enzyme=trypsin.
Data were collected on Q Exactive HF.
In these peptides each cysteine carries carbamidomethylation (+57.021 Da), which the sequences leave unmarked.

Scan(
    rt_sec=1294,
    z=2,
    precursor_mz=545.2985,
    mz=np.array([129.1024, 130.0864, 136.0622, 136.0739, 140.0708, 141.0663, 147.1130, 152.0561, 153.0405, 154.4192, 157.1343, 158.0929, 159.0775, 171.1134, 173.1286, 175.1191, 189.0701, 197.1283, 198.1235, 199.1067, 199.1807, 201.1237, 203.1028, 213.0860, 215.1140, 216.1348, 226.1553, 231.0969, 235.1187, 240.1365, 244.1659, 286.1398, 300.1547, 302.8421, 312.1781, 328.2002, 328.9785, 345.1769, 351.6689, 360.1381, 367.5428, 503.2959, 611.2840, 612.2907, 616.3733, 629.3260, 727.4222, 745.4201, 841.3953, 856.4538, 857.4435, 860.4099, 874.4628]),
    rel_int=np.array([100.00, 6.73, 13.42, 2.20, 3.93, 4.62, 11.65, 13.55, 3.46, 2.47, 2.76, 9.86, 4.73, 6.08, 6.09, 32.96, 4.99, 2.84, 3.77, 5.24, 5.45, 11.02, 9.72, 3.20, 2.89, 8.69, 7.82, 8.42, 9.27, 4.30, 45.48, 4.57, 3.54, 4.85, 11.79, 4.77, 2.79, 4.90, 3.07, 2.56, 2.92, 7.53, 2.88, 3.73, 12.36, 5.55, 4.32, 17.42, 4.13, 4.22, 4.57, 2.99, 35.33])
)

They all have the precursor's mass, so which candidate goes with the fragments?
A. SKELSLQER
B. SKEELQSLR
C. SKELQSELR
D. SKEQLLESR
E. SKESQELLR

B: SKEELQSLR.

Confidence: 99%
Peak identities: 874.4628 -> y7; 175.1191 -> y1; 745.4201 -> y6; 616.3733 -> y5; 158.0929 -> y1-NH3; 216.1348 -> b2; 503.2959 -> y4; 199.1067 -> b2-NH3; 345.1769 -> b3; 857.4435 -> y7-NH3; 856.4538 -> y7-H2O; 198.1235 -> b2-H2O